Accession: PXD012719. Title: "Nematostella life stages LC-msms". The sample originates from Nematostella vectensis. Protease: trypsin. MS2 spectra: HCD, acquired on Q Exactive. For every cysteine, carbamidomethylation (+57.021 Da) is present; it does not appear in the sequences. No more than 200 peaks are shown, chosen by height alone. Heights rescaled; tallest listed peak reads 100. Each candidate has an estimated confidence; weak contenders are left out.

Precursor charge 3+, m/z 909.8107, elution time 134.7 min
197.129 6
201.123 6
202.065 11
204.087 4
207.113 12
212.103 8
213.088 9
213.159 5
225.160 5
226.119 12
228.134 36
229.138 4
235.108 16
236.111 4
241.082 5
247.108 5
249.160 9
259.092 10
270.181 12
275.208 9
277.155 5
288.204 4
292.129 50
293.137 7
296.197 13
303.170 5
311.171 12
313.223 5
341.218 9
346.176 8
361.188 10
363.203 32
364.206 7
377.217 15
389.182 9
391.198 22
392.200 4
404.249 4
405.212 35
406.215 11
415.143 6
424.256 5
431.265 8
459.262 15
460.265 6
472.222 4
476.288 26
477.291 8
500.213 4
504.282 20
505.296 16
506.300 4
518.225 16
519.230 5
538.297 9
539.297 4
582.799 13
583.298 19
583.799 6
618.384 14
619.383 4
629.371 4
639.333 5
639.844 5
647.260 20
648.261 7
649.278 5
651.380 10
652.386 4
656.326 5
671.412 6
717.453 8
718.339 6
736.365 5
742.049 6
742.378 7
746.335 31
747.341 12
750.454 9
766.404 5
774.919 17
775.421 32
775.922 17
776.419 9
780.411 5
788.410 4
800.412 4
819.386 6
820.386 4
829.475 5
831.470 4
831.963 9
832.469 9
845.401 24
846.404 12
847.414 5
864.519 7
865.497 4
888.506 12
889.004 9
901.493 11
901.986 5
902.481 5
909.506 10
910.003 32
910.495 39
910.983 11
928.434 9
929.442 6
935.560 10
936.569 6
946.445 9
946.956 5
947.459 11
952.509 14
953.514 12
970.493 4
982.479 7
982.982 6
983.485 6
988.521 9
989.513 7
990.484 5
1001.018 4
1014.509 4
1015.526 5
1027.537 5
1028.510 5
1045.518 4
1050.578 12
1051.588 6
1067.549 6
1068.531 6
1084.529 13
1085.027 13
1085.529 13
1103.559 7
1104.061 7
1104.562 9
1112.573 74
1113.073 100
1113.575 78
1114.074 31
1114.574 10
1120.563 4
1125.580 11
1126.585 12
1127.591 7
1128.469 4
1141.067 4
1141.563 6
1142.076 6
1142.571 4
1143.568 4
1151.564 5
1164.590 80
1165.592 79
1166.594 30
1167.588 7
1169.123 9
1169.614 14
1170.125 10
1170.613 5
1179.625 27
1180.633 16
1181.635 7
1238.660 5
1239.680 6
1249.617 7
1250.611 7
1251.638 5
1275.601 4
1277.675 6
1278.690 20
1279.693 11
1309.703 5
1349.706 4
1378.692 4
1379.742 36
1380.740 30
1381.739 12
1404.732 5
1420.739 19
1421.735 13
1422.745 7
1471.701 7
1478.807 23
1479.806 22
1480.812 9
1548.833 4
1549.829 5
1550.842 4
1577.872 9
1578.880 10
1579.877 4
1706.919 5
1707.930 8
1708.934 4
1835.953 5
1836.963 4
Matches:
#1 VGAYLPGAYEEVVTVEDAFVLTEKK: very high
Chemical formula: C126H195N27O40; Calculated monoisotopic mass: 2726.4055 Da; Explained intensity: 44%; Bonds covered: 18 of 24; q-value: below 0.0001; Source protein: Major vault protein (NEMVEDRAFT_v1g190506, A7SJL4); Location: 205-229; Organism: Nematostella vectensis; Precursor neutral mass: 2726.410 Da; Order not shown by the fragments: V1-A3, P6-Y9
Marked peaks: 226.119 int(PGA); 228.134 b3; 229.138 b3 iso1; 275.208 y2; 292.129 int(GAY); 363.203 a4; 364.206 a4 iso1; 389.182 int(PGAY); 391.198 b4; 392.200 b4 iso1; 404.249 y3; 405.212 int(GAYL); 406.215 int(GAYL) iso1; 424.256 y7-NH3²⁺; 431.265 int(AFVL); 476.288 a5; 477.291 a5 iso1; 504.282 b5; 505.296 y4; 506.300 y4 iso1; 518.225 int(PGAYE); 519.230 int(PGAYE) iso1; 618.384 y5; 619.383 y5 iso1; 639.844 y11²⁺; 717.453 y6; 864.519 y7; 935.560 y8; 936.569 y8 iso1; 1050.578 y9; 1051.588 y9 iso1; 1103.559 y20-H2O²⁺; 1104.061 y20-H2O²⁺ iso1; 1104.562 y20-H2O²⁺ iso2; 1112.573 y20²⁺; 1113.073 y20²⁺ iso1; 1113.575 y20²⁺ iso2; 1114.074 y20²⁺ iso3; 1169.123 y21²⁺; 1169.614 y21²⁺ iso1; 1170.125 y21²⁺ iso2; 1179.625 y10; 1180.633 y10 iso1; 1181.635 y10 iso2; 1249.617 b12; 1250.611 b12 iso1; 1278.690 y11; 1279.693 y11 iso1; 1379.742 y12; 1380.740 y12 iso1; 1381.739 y12 iso2; 1478.807 y13; 1479.806 y13 iso1; 1480.812 y13 iso2; 1577.872 y14; 1578.880 y14 iso1; 1579.877 y14 iso2; 1706.919 y15; 1707.930 y15 iso1; 1708.934 y15 iso2; 1835.953 y16; 1836.963 y16 iso1